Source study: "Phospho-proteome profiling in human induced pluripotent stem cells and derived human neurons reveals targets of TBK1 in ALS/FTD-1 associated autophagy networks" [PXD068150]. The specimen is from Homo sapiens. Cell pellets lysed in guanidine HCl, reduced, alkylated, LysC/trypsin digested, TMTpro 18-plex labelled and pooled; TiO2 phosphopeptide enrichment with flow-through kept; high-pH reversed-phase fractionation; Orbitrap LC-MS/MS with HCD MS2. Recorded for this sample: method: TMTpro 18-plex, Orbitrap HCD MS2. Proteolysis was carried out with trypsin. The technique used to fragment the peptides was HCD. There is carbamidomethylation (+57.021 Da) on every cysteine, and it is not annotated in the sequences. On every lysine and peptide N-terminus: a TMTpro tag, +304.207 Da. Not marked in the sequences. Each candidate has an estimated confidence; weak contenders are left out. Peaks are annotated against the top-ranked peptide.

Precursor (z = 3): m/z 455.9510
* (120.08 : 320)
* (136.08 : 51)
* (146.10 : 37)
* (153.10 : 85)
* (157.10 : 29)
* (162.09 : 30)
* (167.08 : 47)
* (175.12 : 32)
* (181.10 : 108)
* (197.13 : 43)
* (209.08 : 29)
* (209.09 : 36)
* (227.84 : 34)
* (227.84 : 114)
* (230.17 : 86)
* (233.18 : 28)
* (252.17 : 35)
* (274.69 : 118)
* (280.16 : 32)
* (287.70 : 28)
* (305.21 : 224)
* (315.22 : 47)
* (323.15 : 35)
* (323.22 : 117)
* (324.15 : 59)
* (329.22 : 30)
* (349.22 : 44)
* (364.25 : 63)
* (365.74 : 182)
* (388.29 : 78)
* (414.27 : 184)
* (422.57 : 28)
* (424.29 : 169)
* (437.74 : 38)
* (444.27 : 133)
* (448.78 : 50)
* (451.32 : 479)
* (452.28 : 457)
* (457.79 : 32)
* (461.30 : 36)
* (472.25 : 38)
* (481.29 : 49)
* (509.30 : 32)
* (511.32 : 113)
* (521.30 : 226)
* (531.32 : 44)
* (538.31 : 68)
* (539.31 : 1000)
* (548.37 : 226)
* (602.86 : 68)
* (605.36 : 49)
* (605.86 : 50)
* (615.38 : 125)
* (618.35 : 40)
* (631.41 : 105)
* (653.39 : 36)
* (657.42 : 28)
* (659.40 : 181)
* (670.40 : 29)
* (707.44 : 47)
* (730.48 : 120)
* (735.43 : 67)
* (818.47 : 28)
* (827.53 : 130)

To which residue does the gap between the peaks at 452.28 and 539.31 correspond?
The observed gap, 87.03, agrees with the residue mass of serine (S), 87.03.

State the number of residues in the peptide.
A total of 7 residues.

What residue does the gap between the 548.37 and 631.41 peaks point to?
Between the peaks lies a gap of 83.04, matching threonine (T) with dehydration, for which the residue mass is 83.04.

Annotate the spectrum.
y1 at 451.32 | y2 at 548.37 | y2^2 at 274.69 | y3 at 631.41 | y4 at 730.48 | y4^2 at 365.74 | y5 at 827.53 | y5^2 at 414.27 | y6^2 at 457.79 | b1 at 452.28 | b2 at 539.31 | b4 at 735.43 | b5 at 818.47 | y6-18^2 at 448.78 | b2-18 at 521.30 | b3-18 at 618.35 | a1 at 424.29 | a2 at 511.32 | a4 at 707.44 | int. T[-18.0106]P-28 at 153.10 | int. T[-18.0106]P at 181.10 | int. PV at 197.13 | int. PVT[-18.0106] at 280.16 | immonium F at 120.08 | cleaved tag at 305.21

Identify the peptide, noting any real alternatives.
  FSPVT[-18.0106]PK, probability 0.90

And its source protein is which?
Zyxin (ZYX, Q15942), residues 266 to 272.

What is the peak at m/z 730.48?
m/z 730.48 = y4; the last 4 residues (VTPK), charge 1+.